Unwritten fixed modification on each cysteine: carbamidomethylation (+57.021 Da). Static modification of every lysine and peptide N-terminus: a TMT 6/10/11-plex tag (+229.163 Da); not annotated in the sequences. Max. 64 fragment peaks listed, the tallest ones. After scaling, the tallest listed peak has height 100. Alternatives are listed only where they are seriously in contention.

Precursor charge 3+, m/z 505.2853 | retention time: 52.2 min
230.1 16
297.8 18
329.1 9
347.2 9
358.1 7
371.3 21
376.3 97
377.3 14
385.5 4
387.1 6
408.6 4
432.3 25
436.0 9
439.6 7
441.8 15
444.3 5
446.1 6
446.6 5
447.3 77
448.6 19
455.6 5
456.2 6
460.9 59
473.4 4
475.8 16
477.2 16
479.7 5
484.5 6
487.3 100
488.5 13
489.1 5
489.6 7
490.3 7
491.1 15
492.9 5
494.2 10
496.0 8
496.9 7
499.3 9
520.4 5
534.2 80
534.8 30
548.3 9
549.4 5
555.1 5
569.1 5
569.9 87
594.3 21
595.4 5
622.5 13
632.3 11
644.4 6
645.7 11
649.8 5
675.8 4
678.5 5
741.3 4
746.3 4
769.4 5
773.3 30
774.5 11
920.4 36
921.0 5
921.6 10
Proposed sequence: EDAVEFFAK, probability 99%
Calculated monoisotopic mass: 1512.8230 Da
Precursor error: +7.3 ppm
Explained intensity: 55%
Order taken from the database: E1-V4
Peak assignments: 297.8 is y3²⁺; 371.3 is y4²⁺; 376.3 is y1; 377.3 is y1 iso1; 387.1 is b5²⁺; 436.0 is y5²⁺; 446.1 is a2; 447.3 is y2; 456.2 is b2-H2O; 460.9 is b6²⁺; 499.3 is parent-H2O³⁺; 534.2 is b7²⁺; 569.9 is b8²⁺; 594.3 is y3; 595.4 is y3 iso1; 644.4 is b4; 773.3 is b5; 774.5 is b5 iso1; 920.4 is b6

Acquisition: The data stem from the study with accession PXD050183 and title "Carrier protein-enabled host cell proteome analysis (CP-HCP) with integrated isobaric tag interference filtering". This one is from Escherichia coli. Recorded for this sample: strain: DH5-alpha; material: cell lysate digest; medium: LB broth. Enzyme: trypsin. For these measurements the instrument was Orbitrap Fusion and fragmentation was done by CID. Fragment tolerance: 0.5 m/z.